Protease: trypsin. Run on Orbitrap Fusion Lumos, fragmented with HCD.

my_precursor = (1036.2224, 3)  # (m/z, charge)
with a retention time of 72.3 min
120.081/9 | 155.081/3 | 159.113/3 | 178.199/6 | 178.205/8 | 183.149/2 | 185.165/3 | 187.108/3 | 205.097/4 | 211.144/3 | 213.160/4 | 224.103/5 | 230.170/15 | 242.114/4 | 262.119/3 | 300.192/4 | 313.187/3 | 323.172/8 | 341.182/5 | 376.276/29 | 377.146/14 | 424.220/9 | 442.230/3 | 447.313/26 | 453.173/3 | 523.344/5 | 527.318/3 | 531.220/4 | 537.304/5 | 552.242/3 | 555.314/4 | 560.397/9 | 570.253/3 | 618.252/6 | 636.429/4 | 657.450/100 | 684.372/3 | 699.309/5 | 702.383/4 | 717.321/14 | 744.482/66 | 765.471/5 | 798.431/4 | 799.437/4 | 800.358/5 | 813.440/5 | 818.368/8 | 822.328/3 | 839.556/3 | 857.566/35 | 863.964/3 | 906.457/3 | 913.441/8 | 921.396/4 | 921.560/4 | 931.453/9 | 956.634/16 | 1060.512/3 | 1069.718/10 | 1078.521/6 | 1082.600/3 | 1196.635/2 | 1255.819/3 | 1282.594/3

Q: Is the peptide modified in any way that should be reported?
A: Yes, this peptide has a TMT 6/10/11-plex tag on K30.

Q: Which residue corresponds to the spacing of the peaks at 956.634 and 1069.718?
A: The gap amounts to 113.084; the matching residue is leucine or isoleucine (L/I) at residue mass 113.084.

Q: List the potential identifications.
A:
#1 FGGDPGSVTIFGESAGGESVSVLVLSPLAK[+229.1629] - 99%

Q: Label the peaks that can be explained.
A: 120.081 is immonium F | 155.081 is int PG | 159.113 is int SV-28 | 183.149 is int PL-28 | 185.165 is int VL-28 | 187.108 is int SV | 205.097 is b2 | 211.144 is int PL | 213.160 is int VL | 224.103 is int PGS-18 | 230.170 is tag ion | 242.114 is int PGS | 262.119 is b3 | 300.192 is int SVL | 341.182 is int PGSV | 376.276 is y1 | 377.146 is b4 | 442.230 is int PGSVT | 447.313 is y2 | 531.220 is b6 | 555.314 is int PGSVTI | 560.397 is y3 | 618.252 is b7 | 657.450 is y4 | 699.309 is b8-18 | 717.321 is b8 | 744.482 is y5 | 800.358 is b9-18 | 818.368 is b9 | 839.556 is y6-18 | 857.566 is y6 | 913.441 is b10-18 | 931.453 is b10 | 956.634 is y7 | 1060.512 is b11-18 | 1069.718 is y8 | 1078.521 is b11 | 1255.819 is y10

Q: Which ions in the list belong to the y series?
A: y1, y2, y3, y4, y5, y6, y7, y8 and y10.

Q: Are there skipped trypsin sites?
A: Missed cleavages: none.

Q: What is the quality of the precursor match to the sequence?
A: Theoretical m/z = 1036.2218, thus error = +0.5 ppm.